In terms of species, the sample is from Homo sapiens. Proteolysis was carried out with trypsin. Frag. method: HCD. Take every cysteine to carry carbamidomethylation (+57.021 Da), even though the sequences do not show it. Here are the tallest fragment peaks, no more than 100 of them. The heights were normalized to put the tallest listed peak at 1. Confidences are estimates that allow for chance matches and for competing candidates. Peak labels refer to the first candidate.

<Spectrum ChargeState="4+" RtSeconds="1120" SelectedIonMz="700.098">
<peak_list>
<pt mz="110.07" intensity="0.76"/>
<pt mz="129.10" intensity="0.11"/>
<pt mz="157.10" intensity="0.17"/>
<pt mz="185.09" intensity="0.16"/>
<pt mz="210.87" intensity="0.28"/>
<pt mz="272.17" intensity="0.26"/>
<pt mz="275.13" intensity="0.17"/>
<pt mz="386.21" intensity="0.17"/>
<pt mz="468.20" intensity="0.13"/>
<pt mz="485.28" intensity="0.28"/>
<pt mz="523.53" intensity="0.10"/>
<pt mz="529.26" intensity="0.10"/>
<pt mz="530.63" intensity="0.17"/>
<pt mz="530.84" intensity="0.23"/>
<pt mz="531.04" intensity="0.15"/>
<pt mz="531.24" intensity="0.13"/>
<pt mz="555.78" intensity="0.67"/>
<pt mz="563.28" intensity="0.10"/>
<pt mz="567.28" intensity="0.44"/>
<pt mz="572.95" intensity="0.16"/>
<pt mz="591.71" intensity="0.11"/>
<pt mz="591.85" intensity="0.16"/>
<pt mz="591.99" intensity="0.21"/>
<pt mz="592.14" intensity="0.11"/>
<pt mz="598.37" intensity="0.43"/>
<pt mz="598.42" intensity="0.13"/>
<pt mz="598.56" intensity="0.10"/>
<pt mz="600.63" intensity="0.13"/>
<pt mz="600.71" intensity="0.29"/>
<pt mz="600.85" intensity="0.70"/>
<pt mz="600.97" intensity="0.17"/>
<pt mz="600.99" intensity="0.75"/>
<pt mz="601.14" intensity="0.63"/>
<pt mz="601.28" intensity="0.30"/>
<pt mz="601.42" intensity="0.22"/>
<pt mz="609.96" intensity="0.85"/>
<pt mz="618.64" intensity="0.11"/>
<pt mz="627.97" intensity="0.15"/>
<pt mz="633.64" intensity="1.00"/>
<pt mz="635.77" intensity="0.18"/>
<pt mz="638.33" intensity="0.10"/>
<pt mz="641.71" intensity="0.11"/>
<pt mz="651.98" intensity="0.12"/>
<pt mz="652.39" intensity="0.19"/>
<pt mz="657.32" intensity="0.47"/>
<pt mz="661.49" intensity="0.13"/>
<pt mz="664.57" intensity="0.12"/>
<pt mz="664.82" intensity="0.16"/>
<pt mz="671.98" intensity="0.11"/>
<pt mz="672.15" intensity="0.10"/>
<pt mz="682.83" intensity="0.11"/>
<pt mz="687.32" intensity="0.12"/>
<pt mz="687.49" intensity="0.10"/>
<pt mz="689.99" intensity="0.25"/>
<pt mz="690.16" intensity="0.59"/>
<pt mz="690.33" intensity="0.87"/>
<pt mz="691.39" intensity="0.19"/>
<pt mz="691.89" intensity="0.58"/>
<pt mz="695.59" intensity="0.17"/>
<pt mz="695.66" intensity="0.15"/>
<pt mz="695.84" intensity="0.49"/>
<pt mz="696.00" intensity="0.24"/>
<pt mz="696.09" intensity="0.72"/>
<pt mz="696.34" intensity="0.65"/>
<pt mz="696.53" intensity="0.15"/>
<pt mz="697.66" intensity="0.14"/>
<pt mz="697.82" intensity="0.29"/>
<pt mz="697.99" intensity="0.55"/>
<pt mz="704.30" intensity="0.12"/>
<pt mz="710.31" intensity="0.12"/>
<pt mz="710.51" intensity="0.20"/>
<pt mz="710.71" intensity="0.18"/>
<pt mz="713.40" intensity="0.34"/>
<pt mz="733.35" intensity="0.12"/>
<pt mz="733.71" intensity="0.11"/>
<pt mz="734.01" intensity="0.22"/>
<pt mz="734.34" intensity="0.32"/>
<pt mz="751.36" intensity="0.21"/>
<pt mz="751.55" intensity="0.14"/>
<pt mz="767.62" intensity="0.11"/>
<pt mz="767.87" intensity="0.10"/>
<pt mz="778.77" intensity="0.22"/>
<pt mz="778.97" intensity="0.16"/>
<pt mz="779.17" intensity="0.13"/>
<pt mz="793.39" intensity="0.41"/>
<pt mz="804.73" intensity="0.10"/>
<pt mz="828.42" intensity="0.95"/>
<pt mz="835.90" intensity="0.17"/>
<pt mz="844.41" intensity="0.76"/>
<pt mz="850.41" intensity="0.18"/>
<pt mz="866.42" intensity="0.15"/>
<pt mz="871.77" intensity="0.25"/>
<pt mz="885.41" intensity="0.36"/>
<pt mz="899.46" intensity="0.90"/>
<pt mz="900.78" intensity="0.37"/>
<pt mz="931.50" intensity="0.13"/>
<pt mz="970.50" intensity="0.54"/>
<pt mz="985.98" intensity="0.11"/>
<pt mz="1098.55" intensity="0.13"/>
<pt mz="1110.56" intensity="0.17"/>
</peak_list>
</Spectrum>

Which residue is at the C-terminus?
Arginine, written R.

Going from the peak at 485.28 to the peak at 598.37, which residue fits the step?
The gap amounts to 113.09; the matching residue is leucine or isoleucine (L/I) at residue mass 113.08.

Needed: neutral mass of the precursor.
The m/z less the proton mass (1.00728), all multiplied by 4, is 2796.363 Da.

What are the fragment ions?
y2 +PR = 272.17, y3 +N = 386.21, y4 +V = 485.28, y5 +I = 598.37, y6 +D = 713.40, y7 +N(+0.98) = 828.42, y8 +A = 899.46, y9 +A = 970.50, y10 +Q = 1098.55, y16^2+ = 844.41, y16^3+ = 563.28, y18^3+ +PK = 638.33, y24^3+ = 871.77, y25^3+ +S = 900.78, b2 +PS = 185.09, b8 = 885.41, b10 +PK = 1110.56, b10^2+ = 555.78, b15^2+ = 793.39, b15^3+ = 529.26, b16^2+ +N = 850.41, b16^3+ = 567.28, b17^3+ +Q = 609.96, b18^3+ +A = 633.64, b19^3+ +A = 657.32, b20^3+ +N(+0.98) = 695.66, b21^3+ +D = 734.01, b23^3+ +IV = 804.73, y16-NH3^2+ = 835.90, a2 = 157.10, parent-H2O^4+ = 695.59, parent-NH3^4+ = 695.84, H immonium = 110.07, b20^3+ 13C = 696.00, parent-NH3^4+ 13C = 696.09, parent-NH3^4+ 13C2 = 696.34, b21^3+ 13C = 734.34

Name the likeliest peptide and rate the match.
PSGQTEREPKPGPSHNQAAN(+0.98)DIVNPR
Probability: 0.99

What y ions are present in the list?
y2, y3, y4, y5, y6, y7, y8, y9, y10, y16, y18, y24 and y25.

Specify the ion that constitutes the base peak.
The peak at m/z 633.64 is b18^3+: the first 18 residues (PSGQTEREPKPGPSHNQA), charge 3+.